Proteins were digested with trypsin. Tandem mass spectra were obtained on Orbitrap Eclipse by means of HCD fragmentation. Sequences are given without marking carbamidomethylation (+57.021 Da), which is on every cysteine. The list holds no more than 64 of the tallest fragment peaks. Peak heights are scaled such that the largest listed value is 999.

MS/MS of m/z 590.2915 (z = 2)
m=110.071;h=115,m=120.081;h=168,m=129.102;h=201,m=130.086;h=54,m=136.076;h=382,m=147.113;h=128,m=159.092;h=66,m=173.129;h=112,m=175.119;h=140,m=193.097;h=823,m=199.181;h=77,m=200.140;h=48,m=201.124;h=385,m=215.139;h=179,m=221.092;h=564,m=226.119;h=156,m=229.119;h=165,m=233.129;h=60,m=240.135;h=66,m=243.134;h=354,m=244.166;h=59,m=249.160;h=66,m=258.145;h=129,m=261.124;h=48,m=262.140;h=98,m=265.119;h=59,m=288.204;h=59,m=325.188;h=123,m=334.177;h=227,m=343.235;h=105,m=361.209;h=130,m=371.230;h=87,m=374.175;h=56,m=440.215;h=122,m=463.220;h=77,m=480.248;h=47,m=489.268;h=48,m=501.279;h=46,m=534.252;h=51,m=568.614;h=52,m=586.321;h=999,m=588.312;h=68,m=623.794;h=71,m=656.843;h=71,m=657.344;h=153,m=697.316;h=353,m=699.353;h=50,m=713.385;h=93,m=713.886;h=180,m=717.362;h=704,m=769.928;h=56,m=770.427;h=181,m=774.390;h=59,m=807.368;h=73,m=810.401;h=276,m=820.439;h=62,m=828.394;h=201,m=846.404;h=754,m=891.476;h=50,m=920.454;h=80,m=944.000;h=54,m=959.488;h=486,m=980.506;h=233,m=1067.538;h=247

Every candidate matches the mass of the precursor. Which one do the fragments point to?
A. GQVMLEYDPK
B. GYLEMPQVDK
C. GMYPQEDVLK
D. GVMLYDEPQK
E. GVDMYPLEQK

B - GYLEMPQVDK. Match counts for b and y ions: 2 for A, 12 for B, 1 for C, 1 for D and 1 for E.

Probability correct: 0.99
Identified fragments:
- 586.321: y5
- 193.097: a2
- 846.404: y7
- 717.362: y6
- 221.092: b2
- 959.488: y8
- 136.076: Y immonium
- 243.134: internal LE
- 334.177: b3
- 828.394: y7-18
- 129.102: y1-18
- 215.139: internal LE-28
- 226.119: internal PQ
- 361.209: y3
- 147.113: y1
- 325.188: internal PQV
- 440.215: internal PQVD
- 262.140: y2
- 463.220: b4
- 374.175: internal LEM
- 130.086: y1-17
- 699.353: y6-18
- 489.268: y4
- 480.248: y8^2